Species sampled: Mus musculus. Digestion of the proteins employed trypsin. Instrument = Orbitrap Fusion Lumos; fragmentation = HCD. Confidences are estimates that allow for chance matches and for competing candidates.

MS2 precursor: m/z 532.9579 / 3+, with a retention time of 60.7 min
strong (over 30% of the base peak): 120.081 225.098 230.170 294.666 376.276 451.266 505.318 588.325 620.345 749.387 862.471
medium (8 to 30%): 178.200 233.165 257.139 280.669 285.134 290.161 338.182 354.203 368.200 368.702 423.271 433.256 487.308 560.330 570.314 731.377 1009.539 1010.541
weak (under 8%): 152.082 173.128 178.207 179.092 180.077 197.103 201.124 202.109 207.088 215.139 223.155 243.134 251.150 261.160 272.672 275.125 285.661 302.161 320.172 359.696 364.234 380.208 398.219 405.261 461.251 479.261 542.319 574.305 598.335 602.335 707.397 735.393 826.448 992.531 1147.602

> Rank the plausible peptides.
  HSLLHFLEDEK(+229.16) (confidence 0.99)

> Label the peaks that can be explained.
imm. F at 120.08; internal SL-CO at 173.13; a2 at 197.10; internal SL at 201.12; b2-H2O at 207.09; internal LE-CO at 215.14; internal LH-CO at 223.16; b2 at 225.10; tag ion at 230.17; internal FL-CO at 233.17; internal LE at 243.13; internal LH at 251.15; internal HF-CO at 257.14; internal FL at 261.16; internal HF at 285.13; b5-H2O++ at 285.66; b5++ at 294.67; y3-NH3++ at 302.16; b3-H2O at 320.17; b3 at 338.18; internal LLH at 364.23; b6++ at 368.20; y1 at 376.28; internal LHF at 398.22; a4 at 423.27; b4-H2O at 433.26; b4 at 451.27; y2-H2O at 487.31; y2 at 505.32; a5 at 560.33; b5-H2O at 570.31; b5 at 588.33; y3-H2O at 602.34; y3 at 620.35; a6 at 707.40; y4-H2O at 731.38; b6 at 735.39; y4 at 749.39; y5 at 862.47; y6 at 1009.54